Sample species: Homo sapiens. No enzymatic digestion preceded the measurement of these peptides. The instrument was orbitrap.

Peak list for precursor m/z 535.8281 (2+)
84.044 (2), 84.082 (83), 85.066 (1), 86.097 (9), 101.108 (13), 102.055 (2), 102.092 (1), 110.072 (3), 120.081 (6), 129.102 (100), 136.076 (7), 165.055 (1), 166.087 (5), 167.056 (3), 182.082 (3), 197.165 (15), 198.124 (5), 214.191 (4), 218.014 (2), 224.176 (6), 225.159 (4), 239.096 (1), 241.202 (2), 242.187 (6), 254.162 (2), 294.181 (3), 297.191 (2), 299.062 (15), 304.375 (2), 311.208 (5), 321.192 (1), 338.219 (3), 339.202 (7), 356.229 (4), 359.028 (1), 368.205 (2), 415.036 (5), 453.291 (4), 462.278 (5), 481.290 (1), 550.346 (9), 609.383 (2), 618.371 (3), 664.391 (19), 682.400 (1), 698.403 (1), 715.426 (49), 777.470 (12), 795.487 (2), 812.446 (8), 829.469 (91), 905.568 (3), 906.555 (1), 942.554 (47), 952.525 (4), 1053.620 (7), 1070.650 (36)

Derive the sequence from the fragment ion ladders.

Precursor (2+) at m/z 535.8281: neutral mass 1069.642 Da.

y series, read from the C-terminus, starting from water plus a proton (19.018):
y1 166.087: +147.069 = F
y2 294.181: +128.094 = K
y? 618.371: +324.190 = an unread stretch
y? 715.426: +97.055 = P
y? 829.469: +114.043 = N
y? 942.554: +113.085 = L/I
Final y -> MH+: 128.09 = K

b ions: N-terminus first, starting mass one proton (1.007):
b2 242.187: +241.180 = possibly K + L/I
b3 356.229: +114.042 = N
b5 609.383: +253.154 = possibly P + R
b7 777.470: +168.087 = possibly A + P
b8 905.568: +128.098 = K
From the final b ion to the whole peptide (MH+ minus water): 147.07 = F

The complement of y 618.371 lies 156.10 from b 609.383: R

So far the sequence reads KLNPR[gap 168.087]KF, with masses in place of the unread parts. Leu and Ile weigh the same, so both are written L.

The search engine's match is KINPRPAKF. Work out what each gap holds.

PA accounts for the 168.087 gap (calc. 168.090).
The whole peptide comes to 1069.640 Da, against 1069.642 measured.

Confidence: 99%
Fragment annotation: 166.087 (y1 +F), 294.181 (y2 +K), 618.371 (y5 +RPA), 715.426 (y6 +P), 829.469 (y7 +N), 942.554 (y8 +I), 242.187 (b2 +KI), 356.229 (b3 +N), 609.383 (b5 +PR), 777.470 (b7 +PA), 905.568 (b8 +K), 698.403 (y6-17), 812.446 (y7-17), 224.176 (b2-18), 225.159 (b2-17), 338.219 (b3-18), 339.202 (b3-17), 101.108 (a1), 214.191 (a2), 1070.650 (precursor), 254.162 (PR internal), 297.191 (PAK internal), 368.205 (NPR internal), 453.291 (RPAK internal), 481.290 (INPR internal), 550.346 (PRPAK internal), 84.082 (Imm-K-17), 86.097 (Imm-L/I), 120.081 (Imm-F)